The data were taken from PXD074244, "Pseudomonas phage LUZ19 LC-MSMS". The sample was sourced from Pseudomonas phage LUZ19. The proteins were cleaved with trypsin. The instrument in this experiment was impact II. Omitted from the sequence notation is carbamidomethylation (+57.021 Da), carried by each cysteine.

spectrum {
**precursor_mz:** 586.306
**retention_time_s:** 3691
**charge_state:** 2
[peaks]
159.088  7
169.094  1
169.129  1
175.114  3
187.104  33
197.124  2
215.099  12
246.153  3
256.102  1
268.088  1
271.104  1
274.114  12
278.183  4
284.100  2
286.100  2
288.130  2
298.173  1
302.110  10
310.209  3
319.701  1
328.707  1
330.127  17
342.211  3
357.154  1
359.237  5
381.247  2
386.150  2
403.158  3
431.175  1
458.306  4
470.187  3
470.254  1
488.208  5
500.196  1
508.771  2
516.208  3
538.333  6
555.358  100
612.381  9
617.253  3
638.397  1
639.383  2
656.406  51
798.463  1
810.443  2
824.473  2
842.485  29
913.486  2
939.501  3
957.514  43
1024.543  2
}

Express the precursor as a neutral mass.
It comes to 1170.597 Da, via (m/z − 1.00728) × 2.

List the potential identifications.
DVDWTPVLAR
Est. probability: 0.99
Other contenders: none close

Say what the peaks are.
187.104 -> a2; 215.099 -> b2; 246.153 -> y2; 278.183 -> y5(2+); 288.130 -> internal WT; 298.173 -> internal TPV; 302.110 -> internal DW; 310.209 -> internal PVL; 319.701 -> y6-H2O(2+); 328.707 -> y6(2+); 330.127 -> b3; 342.211 -> y3-NH3; 359.237 -> y3; 381.247 -> internal PVLA; 403.158 -> internal DWT; 458.306 -> y4; 470.254 -> y8-H2O(2+); 488.208 -> a4; 516.208 -> b4; 538.333 -> y5-NH3; 555.358 -> y5; 617.253 -> b5; 638.397 -> y6-H2O; 639.383 -> y6-NH3; 656.406 -> y6; 824.473 -> y7-H2O; 842.485 -> y7; 939.501 -> y8-H2O; 957.514 -> y8

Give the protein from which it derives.
Internal virion protein (gp37, A9J7C5), residues 1118 to 1127.

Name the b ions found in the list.
b2, b3, b4 and b5.

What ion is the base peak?
The peak at m/z 555.358 belongs to y5, i.e. the last 5 residues (PVLAR), charge 1+.

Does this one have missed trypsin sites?
No.